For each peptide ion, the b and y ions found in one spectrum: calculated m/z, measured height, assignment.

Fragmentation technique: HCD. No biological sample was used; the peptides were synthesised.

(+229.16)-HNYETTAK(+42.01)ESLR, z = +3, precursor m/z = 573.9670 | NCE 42
175.119/3101 y1
184.118/900 b1^2+
241.140/6499 b2^2+
288.203/700 y2
322.671/3501 b3^2+
337.695/500 y5^2+
367.229/7700 b1
375.235/3799 y3
387.193/3501 b4^2+
437.716/400 b5^2+
481.272/10000 b2
504.278/4099 y4
644.335/2500 b3
674.383/4900 y5
745.420/6001 y6
773.378/2300 b4
846.468/4099 y7
874.426/400 b5
947.516/3701 y8
1046.510/200 b7
1076.558/800 y9

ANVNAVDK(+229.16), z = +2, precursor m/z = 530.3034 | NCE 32
186.087/8599 b2
285.156/3101 b3
376.276/4800 y1
399.199/900 b4
470.236/1600 b5
491.303/10000 y2
590.371/8301 y3
661.408/5098 y4
775.451/6401 y5
874.520/800 y6

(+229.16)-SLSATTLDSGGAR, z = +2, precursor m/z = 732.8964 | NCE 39
175.119/3201 y1
246.156/300 y2
303.178/200 y3
317.202/3899 b1
360.199/600 y4
430.286/1600 b2
447.231/10000 y5
517.318/1500 b3
562.258/400 y6
588.355/1100 b4
675.342/200 y7
689.403/900 b5
776.390/300 y8
790.451/700 b6
877.437/300 y9
903.535/200 b7
948.474/300 y10
1018.562/1000 b8
1035.506/700 y11
1105.594/100 b9
1148.591/400 y12
1219.637/100 b11
1290.674/200 b12

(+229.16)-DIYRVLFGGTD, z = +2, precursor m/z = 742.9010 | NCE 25
134.045/200 y1
235.092/1300 y2
292.114/600 y3
345.197/5801 b1
349.135/500 y4
438.761/800 b5^2+
458.281/1300 b2
495.303/2800 b6^2+
496.204/1700 y5
568.837/3301 b7^2+
597.348/1400 b8^2+
609.288/500 y6
621.345/600 b3
625.858/1300 b9^2+
676.382/10000 b10^2+
777.446/800 b4
876.514/400 b5
989.598/700 b6
1140.605/2000 y10

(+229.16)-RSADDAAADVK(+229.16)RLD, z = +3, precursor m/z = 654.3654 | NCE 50
134.045/300 y1
247.129/600 y2
272.674/400 b3^2+
330.187/4199 b4^2+
386.271/3501 b1
387.701/10000 b5^2+
403.230/1400 y3
423.219/1200 b6^2+
430.282/2100 y5^2+
458.738/1801 b7^2+
494.256/600 b8^2+
544.340/1300 b3
551.770/2500 b9^2+
594.351/600 y9^2+
659.367/4399 b4
774.394/4800 b5
845.431/700 b6
859.556/800 y5
916.469/600 b7
987.506/500 b8
1102.533/2000 b9

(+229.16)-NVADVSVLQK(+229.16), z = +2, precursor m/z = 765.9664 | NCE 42
344.213/10000 b1
376.276/4700 y1
443.282/3601 b2
504.334/2700 y2
514.319/1899 b3
617.418/2400 y3
629.346/8101 b4
716.487/700 y4
728.414/1700 b5
803.519/1200 y5
815.446/2700 b6
902.587/800 y6
914.514/800 b7
1017.614/400 y7
1027.599/500 b8
1088.651/400 y8
1155.657/200 b9
1187.720/200 y9